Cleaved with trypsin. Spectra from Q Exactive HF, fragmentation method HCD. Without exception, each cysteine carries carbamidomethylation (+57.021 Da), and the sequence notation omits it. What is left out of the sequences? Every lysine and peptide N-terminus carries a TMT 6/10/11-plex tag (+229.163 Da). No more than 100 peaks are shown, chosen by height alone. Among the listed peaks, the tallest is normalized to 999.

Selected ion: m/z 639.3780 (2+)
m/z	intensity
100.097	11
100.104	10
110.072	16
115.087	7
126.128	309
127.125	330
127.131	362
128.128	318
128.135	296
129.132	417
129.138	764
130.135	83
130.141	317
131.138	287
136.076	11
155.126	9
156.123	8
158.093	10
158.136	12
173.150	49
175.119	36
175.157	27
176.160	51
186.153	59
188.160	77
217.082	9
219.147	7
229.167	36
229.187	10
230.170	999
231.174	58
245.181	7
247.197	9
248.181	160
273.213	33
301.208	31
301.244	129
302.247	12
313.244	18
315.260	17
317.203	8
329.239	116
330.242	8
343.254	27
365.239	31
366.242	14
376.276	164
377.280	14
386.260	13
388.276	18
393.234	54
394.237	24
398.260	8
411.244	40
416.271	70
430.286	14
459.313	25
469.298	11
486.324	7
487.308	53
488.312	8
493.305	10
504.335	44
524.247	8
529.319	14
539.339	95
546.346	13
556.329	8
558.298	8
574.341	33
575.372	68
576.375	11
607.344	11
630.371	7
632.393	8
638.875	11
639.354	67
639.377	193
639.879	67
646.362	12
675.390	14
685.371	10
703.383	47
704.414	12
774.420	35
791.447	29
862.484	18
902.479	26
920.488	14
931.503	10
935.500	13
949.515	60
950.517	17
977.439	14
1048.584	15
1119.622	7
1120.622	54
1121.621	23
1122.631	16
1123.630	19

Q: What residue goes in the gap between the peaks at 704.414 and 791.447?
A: A gap of 87.033 fits serine (S), residue mass 87.032.

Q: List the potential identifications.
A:
1. ISGSEAAGK	99%

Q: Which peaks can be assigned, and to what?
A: whole tag = 230.170, reporter = 129.138, reporter = 129.132, reporter = 127.131, reporter = 127.125, reporter = 128.128, reporter = 130.141, reporter = 126.128, reporter = 128.135, reporter = 131.138, precursor 2+ = 639.377, y1 = 376.276, reporter = 130.135, y2-NH3 = 416.271, y4 = 575.372, precursor 2+ M+1 = 639.879, whole tag M+1 = 231.174, b3 = 487.308, b5 = 703.383, y3 = 504.335, b6 = 774.420, b4 = 574.341, y6 = 791.447, b1 = 343.254, b8 = 902.479, a3 = 459.313, a1 = 315.260, a5 = 675.390, y1 M+1 = 377.280, b2 = 430.286, a4 = 546.346, y8 = 935.500, y5 = 704.414, b3-H2O = 469.298, y4 M+1 = 576.375, b5-H2O = 685.371, b3 M+1 = 488.312, b4-H2O = 556.329, y3-H2O = 486.324, precursor-H2O 2+ = 630.371

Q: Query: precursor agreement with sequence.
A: The expected m/z is 639.3769, making the error +1.7 ppm.

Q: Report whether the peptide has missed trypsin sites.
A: Zero.

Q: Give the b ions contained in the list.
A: b1, b2, b3, b4, b5, b6 and b8.